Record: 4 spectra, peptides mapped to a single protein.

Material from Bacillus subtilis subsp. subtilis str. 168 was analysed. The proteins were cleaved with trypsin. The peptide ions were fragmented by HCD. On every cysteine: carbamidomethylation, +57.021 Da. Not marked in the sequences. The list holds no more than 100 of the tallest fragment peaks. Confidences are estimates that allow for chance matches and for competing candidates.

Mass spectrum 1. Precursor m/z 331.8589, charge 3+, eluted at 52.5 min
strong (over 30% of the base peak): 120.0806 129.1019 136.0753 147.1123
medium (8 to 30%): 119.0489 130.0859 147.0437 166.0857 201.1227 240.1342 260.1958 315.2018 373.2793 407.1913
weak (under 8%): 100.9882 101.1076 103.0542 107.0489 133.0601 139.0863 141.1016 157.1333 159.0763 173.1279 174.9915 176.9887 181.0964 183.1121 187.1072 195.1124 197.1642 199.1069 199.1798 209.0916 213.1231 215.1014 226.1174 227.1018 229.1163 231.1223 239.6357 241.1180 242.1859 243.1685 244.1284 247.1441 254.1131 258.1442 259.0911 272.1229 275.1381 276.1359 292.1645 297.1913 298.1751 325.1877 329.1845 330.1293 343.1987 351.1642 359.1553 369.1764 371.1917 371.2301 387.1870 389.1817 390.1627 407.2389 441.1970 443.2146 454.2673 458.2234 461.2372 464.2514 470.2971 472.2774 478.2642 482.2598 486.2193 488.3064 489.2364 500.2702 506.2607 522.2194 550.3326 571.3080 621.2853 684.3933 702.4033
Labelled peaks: 101.1076: imm K; 129.1019: y1-H2O; 130.0859: y1-NH3; 136.0753: imm Y; 147.1123: y1; 242.1859: y2-H2O; 243.1685: y2-NH3; 260.1958: y2; 275.1381: b2-NH3; 292.1645: b2; 330.1293: DVD internal; 343.1987: KDV internal; 373.2793: y3; 389.1817: b3-H2O; 390.1627: b3-NH3; 407.1913: b3; 407.2389: y7-NH3^2+; 443.2146: DVDL internal; 458.2234: KDVD internal; 470.2971: y4-H2O; 478.2642: a4; 488.3064: y4; 489.2364: b4-NH3; 506.2607: b4; 621.2853: b5; 684.3933: y6-H2O; 702.4033: y6
Proposed peptides:
1) YKDVDLLK | near certain, 99%

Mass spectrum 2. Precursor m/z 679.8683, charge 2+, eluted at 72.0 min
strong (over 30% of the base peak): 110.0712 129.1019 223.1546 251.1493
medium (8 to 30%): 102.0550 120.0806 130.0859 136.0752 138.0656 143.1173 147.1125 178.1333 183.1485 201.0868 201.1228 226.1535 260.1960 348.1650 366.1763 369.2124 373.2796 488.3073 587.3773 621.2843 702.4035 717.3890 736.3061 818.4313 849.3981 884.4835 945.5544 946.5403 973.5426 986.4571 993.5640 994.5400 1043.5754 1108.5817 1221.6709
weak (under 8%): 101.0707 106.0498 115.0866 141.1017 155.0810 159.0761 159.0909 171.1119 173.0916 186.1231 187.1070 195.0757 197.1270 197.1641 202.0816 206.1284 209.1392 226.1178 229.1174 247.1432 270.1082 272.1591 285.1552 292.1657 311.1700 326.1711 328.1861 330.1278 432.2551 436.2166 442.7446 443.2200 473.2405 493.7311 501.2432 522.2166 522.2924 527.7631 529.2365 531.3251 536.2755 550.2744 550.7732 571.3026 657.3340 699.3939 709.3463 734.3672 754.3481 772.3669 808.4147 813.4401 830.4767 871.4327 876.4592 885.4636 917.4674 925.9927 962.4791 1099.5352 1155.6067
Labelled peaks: 110.0712: imm H; 129.1019: y1-H2O; 130.0859: y1-NH3; 136.0752: imm Y; 147.1125: y1; 201.1228: ID-CO internal; 223.1546: a2; 229.1174: ID internal; 251.1493: b2; 260.1960: y2; 292.1657: YK internal; 328.1861: VDL internal; 330.1278: DVD internal; 348.1650: b3-H2O; 366.1763: b3; 373.2796: y3; 436.2166: b7^2+; 488.3073: y4; 493.7311: b8^2+; 501.2432: a4; 522.2166: DYKD internal; 529.2365: b4; 550.2744: b9^2+; 550.7732: b9^2+ isotope; 587.3773: y5; 657.3340: b5; 702.4035: y6; 754.3481: b6-H2O; 772.3669: b6; 871.4327: b7; 986.4571: b8; 993.5640: y8; 1099.5352: b9; 1108.5817: y9; 1221.6709: y10
Proposed peptides:
1) HIDYKDVDLLK | near certain, 99%

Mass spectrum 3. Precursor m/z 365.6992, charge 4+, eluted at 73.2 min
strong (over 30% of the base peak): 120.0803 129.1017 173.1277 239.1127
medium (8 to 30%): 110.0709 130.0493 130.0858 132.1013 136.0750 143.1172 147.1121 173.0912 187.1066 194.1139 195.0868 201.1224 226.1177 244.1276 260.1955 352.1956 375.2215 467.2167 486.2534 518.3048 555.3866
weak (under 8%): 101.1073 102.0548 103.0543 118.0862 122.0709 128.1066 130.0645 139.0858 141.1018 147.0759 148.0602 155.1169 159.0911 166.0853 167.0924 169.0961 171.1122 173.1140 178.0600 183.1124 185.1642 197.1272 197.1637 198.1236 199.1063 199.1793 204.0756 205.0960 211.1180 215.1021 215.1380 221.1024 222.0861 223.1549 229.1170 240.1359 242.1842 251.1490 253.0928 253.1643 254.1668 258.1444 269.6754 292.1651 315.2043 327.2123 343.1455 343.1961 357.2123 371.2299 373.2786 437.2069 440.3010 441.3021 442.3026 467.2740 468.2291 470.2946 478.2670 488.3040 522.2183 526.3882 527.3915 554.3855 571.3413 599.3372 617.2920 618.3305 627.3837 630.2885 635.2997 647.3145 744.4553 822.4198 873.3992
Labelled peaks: 101.1073: imm K; 110.0709: imm H; 129.1017: y1-H2O; 130.0858: y1-NH3; 136.0750: imm Y; 147.1121: y1; 211.1180: a2; 221.1024: b2-H2O; 239.1127: b2; 242.1842: y2-H2O; 260.1955: y2; 343.1961: KDV internal; 352.1956: b3; 373.2786: y3; 437.2069: b7^2+; 470.2946: y4-H2O; 488.3040: y4; 522.2183: DYKD internal; 630.2885: b5; 873.3992: b7
Proposed peptides:
1) THIDYKDVDLLK | near certain, 99%

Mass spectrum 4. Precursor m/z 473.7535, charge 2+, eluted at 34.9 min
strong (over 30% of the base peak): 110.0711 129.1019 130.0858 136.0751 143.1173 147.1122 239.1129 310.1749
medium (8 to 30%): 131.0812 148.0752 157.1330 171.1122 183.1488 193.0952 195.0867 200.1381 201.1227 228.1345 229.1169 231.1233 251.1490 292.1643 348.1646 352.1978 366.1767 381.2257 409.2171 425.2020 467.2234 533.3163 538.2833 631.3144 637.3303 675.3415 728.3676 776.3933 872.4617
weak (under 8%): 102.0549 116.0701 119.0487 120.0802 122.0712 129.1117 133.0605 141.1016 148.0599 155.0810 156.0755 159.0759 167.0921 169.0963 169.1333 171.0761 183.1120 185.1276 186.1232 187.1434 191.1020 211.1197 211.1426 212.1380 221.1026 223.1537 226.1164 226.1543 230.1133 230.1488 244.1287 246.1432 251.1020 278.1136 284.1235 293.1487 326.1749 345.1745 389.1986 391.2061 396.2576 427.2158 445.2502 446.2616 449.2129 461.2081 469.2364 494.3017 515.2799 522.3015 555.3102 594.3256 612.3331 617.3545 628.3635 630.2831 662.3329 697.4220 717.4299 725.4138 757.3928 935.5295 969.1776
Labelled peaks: 110.0711: imm H; 129.1019: y1-H2O; 130.0858: y1-NH3; 136.0751: imm Y; 143.1173: a2; 147.1122: y1; 171.1122: b2; 201.1227: ID-CO internal; 211.1197: TH-CO internal; 221.1026: TH-H2O internal; 223.1537: HI-CO internal; 229.1169: ID internal; 239.1129: TH internal; 251.1490: HI internal; 292.1643: y2-H2O; 293.1487: y2-NH3; 310.1749: y2; 352.1978: ITH internal; 366.1767: HID internal; 381.2257: a4; 391.2061: b4-H2O; 409.2171: b4; 425.2020: y3; 467.2234: THID internal; 522.3015: b5; 538.2833: y4; 637.3303: b6; 675.3415: y5; 776.3933: y6
Proposed peptides:
1) GITHIDYK | near certain, 99%

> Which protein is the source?
Small ribosomal subunit protein bS18 (rpsR, P21475).

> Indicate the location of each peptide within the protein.
GITHIDYK (22-29), THIDYKDVDLLK (24-35), HIDYKDVDLLK (25-35), YKDVDLLK (28-35).

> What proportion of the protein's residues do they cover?
14 of its 79 residues (18%).